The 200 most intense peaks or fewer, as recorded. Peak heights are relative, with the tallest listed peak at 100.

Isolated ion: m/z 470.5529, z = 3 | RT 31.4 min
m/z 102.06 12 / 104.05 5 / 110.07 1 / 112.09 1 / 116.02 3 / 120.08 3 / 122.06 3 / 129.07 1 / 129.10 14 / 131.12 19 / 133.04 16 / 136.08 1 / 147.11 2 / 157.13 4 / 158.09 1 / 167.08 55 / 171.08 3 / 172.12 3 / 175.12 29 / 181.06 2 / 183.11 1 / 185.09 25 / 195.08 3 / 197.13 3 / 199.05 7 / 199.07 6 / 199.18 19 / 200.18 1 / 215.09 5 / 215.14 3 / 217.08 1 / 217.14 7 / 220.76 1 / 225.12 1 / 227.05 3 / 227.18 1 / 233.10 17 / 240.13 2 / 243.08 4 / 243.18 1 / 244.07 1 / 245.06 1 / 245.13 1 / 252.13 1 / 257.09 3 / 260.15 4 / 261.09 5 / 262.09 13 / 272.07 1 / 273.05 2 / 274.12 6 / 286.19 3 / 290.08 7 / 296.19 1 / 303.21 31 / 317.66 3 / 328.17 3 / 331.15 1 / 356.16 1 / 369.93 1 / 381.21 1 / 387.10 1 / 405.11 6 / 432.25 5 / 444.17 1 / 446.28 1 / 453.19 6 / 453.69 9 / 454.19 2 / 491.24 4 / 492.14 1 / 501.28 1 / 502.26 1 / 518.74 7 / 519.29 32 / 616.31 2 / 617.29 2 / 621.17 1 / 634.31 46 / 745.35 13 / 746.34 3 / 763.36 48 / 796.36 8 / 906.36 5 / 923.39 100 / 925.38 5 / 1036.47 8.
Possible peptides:
#1 EMILC(+57.02)EDSEKR	99%
Molecular formula: C56H96N16O22S2
Calculated mass: 1408.6327 Da
Explained intensity: 71%
Bonds covered: 9 of 10
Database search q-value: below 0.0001
Measured neutral mass: 1408.637 Da
Order not shown by the fragments: E1-M2
Peak identities: y1 = 175.12, y2 = 303.21, y3 = 432.25, y4 = 519.29, y4++ = 260.15, y5 = 634.31, y5++ = 317.66, y6 = 763.36, y7 = 923.39, y8 = 1036.47, y8++ = 518.74, b2 = 261.09, y1-NH3 = 158.09, y2-NH3 = 286.19, y4-H2O = 501.28, y4-NH3 = 502.26, y5-H2O = 616.31, y5-NH3 = 617.29, y6-H2O = 745.35, y7-NH3 = 906.36, y7-H2O++ = 453.19, y7-NH3++ = 453.69, b2-H2O = 243.08, b3-H2O = 356.16, a1 = 102.06, a2 = 233.10, internal SE-H2O = 199.07, internal IL-CO = 199.18, internal SE = 217.08, internal MI-CO = 217.14, internal IL = 227.18, internal MI = 245.13, internal C(+57.02)E-CO = 262.09, internal C(+57.02)E-H2O = 272.07, internal LC(+57.02) = 274.12, internal C(+57.02)E = 290.08, internal C(+57.02)ED-H2O = 387.10, internal C(+57.02)ED = 405.11, internal C(+57.02)EDS = 492.14, M immonium = 104.05, R-NH3 immonium = 112.09, C(cam) immonium = 133.04, internal IL-CO isotope = 200.18, y7-NH3++ isotope = 454.19

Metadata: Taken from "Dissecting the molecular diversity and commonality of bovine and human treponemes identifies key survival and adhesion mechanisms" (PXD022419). Recorded for this sample: material: cell pellet. The proteins had been digested by trypsin. Measurements were performed with Q Exactive as the instrument.